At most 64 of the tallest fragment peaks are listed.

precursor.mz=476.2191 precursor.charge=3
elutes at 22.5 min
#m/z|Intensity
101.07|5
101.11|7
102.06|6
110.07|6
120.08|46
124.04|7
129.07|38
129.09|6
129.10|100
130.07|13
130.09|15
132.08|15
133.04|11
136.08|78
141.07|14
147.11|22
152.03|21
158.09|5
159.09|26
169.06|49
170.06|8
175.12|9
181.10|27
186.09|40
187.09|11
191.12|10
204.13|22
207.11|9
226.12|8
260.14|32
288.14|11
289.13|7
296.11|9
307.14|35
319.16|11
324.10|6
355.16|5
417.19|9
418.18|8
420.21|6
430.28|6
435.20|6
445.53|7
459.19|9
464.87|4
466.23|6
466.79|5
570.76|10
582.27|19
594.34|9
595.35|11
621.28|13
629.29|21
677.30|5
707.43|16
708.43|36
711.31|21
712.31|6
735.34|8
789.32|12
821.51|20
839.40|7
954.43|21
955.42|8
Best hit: GQTWDKEFQC[Carbamidomethyl]K, 0.99
Modifications: carbamidomethylation on C10
Observed mass: 1425.635 Da
Explained peaks: [(147.11, "y(1)"), (307.14, "y(2)"), (435.20, "y(3)"), (582.27, "y(4)"), (711.31, "y(5)"), (839.40, "y(6)"), (420.21, "y(6)^2+"), (954.43, "y(7)"), (570.76, "y(8)^2+"), (621.28, "y(9)^2+"), (186.09, "b(2)"), (129.10, "y(1)-18"), (130.09, "y(1)-17"), (289.13, "y(2)-18"), (417.19, "y(3)-18"), (418.18, "y(3)-17"), (169.06, "b(2)-17"), (158.09, "a(2)"), (101.07, "Imm-Q"), (101.11, "Imm-K"), (102.06, "Imm-E"), (120.08, "Imm-F"), (133.04, "Imm-C(cam)"), (159.09, "Imm-W")]
Probably mixed in: YC[Carbamidomethyl]YFDGK/2 at m/z 476.70, with y(2) 204.13, y(3) 319.16, b(2) 324.10, y(4) 466.23, y(5) 629.29, y(6) 789.32

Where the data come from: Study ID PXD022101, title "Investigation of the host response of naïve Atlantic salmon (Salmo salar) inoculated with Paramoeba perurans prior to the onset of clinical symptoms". The sample analysed here came from Salmo salar. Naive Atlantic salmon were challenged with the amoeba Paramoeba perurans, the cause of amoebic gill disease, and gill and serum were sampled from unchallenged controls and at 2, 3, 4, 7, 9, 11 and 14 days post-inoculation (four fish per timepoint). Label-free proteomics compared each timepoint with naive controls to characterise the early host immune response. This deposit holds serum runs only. The sample: material: blood serum. Proteolysis was carried out with trypsin. Which instrument and fragmentation? Q Exactive and HCD.